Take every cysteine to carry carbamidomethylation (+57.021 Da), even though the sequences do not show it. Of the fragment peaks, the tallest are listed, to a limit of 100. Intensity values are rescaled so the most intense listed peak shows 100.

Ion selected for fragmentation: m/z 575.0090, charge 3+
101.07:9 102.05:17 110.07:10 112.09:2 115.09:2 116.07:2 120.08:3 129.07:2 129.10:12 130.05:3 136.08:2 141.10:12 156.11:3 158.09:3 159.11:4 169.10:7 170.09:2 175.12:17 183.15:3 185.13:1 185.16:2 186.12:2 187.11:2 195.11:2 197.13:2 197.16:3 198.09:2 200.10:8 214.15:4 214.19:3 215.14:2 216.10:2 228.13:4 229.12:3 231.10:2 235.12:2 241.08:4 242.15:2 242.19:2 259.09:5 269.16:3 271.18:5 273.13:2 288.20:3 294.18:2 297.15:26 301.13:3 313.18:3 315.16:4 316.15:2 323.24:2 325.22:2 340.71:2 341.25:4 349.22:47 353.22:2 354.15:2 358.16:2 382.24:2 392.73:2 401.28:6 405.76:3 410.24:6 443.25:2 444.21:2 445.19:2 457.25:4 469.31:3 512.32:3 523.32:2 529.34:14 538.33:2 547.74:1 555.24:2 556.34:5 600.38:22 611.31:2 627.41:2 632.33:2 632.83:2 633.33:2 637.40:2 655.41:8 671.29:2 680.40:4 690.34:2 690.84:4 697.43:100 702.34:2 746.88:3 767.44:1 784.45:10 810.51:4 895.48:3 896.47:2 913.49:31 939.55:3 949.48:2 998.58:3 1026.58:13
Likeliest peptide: KIVQSVEELPAQIIR [secure]
Chemical formula: C77H135N21O23; Backbone bonds with an ion: 13 of 14; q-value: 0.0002; Protein match: Protein quiver (Bm2228, A0A4E9F650); Position in protein: 79-93
Marked peaks:
697.43 y6
349.22 y6²⁺
913.49 b8
297.15 PAQ internal
600.38 y5
175.12 y1
102.05 E immonium
529.34 y4
1026.58 b9
141.10 PA-CO internal
784.45 b7
101.07 Q immonium
655.41 b6
200.10 AQ internal
169.10 PA internal
410.24 LPAQ internal
401.28 y3
259.09 EE internal
556.34 b5
271.18 y2-NH3
457.25 b8²⁺
315.16 VQS internal
341.25 b3
241.08 EE-H2O internal
228.13 VQ internal
680.40 y6-NH3
810.51 y7
159.11 SV-CO internal
214.15 QI-CO internal
288.20 y2
405.76 y7²⁺
158.09 y1-NH3
469.31 b4
214.19 a2
895.48 b8-H2O
939.55 y8
998.58 a9
512.32 y4-NH3
313.18 AQI internal
229.12 VE internal
316.15 SVE internal
896.47 b8-NH3
216.10 QS internal
187.11 SV internal
538.33 b5-H2O
358.16 VEE internal
231.10 EE-CO internal
445.19 SVEE internal
242.15 QI internal
627.41 a6
112.09 R-NH3 immonium
242.19 b2
198.09 QS-H2O internal
340.71 y6-NH3²⁺
523.32 PAQII internal
323.24 b3-H2O
392.73 b7²⁺
637.40 b6-H2O
444.21 QSVE internal

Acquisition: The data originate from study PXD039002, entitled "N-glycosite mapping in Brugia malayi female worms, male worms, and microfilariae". organism=Brugia malayi. Sample details: material: whole worms; time: adult male; treatment: PNGase F deglycosylation in 18O water; extract: total tryptic peptides (no enrichment). Digested with trypsin. Spectra from Q Exactive.